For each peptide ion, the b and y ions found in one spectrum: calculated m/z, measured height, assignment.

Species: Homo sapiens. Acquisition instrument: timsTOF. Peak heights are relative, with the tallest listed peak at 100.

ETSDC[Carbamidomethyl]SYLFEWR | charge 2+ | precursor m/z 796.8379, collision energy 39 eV
BEGIN PEAKS
750.393,100% y_5
637.309,88% y_4
361.198,59% y_2
913.457,46% y_6
318.130,46% b_3
490.241,45% y_3
1103.435,41% b_9
593.187,36% b_5
1362.578,33% y_10
1000.489,29% y_7
843.283,26% b_7
956.367,25% b_8
1275.546,24% y_9
1160.519,23% y_8
680.219,22% b_6
433.157,15% b_4
END PEAKS

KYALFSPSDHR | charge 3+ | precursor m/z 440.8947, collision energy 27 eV
BEGIN PEAKS
476.287,100% b_4
845.390,100% y_7
306.148,89% y_5^2
312.178,89% y_2
363.203,87% b_3
514.237,82% y_4
515.259,77% y_9^2
355.697,72% b_6^2
611.290,61% y_5
427.205,60% y_3
698.322,59% y_6
623.355,47% b_5
710.387,39% b_6
END PEAKS

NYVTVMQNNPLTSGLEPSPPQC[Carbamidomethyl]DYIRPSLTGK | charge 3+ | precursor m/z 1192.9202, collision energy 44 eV
BEGIN PEAKS
655.332,100% y_11^2
758.452,75% y_7
1488.205,75% b_26^2
478.230,74% b_4
1314.160,72% y_24^2
816.414,64% y_14^2
1309.657,64% y_11
377.182,63% b_3
908.457,61% y_16^2
708.339,60% b_6
972.978,59% y_17^2
602.351,54% y_6
950.440,51% b_8
1500.731,50% y_27^2
577.298,41% b_5
1064.483,41% b_9
END PEAKS

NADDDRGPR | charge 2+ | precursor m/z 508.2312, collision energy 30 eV
BEGIN PEAKS
329.193,100% y_3
600.321,78% y_5
715.348,69% y_6
687.269,54% b_6
841.344,34% b_8
485.294,31% y_4
272.172,26% y_2
830.375,18% y_7
END PEAKS

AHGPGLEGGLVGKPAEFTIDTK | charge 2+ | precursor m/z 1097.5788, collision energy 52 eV
BEGIN PEAKS
1021.520,100% y_9
1045.542,94% b_12
363.187,57% y_3
662.326,38% b_7
719.347,26% b_8
1206.636,23% y_11
724.388,22% y_6
END PEAKS

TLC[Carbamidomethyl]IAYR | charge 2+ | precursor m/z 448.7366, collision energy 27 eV
BEGIN PEAKS
682.334,100% y_5
522.303,50% y_4
722.354,20% b_6
375.170,19% b_3
338.182,15% y_2
795.418,15% y_6
409.219,15% y_3
END PEAKS

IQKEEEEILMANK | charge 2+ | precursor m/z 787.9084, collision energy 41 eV
BEGIN PEAKS
463.233,100% y_4
576.317,93% y_5
332.193,79% y_3
261.156,75% y_2
1205.572,60% y_10
499.287,58% b_4
818.444,55% y_7
886.415,53% b_7
370.245,48% b_3
689.401,40% y_6
999.499,35% b_8
242.150,35% b_2
1076.529,33% y_9
1112.583,32% b_9
628.330,30% b_5
947.487,30% y_8
757.373,23% b_6
1314.661,19% b_11
1243.624,12% b_10
1333.667,8% y_11
END PEAKS

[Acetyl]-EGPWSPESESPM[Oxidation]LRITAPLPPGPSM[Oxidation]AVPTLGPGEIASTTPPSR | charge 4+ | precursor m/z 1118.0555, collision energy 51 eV
BEGIN PEAKS
742.391,100% y_15^2
949.488,98% y_19^2
1382.727,85% y_14
1117.544,85% b_20^2
1041.416,57% b_9
1118.568,31% y_23^2
END PEAKS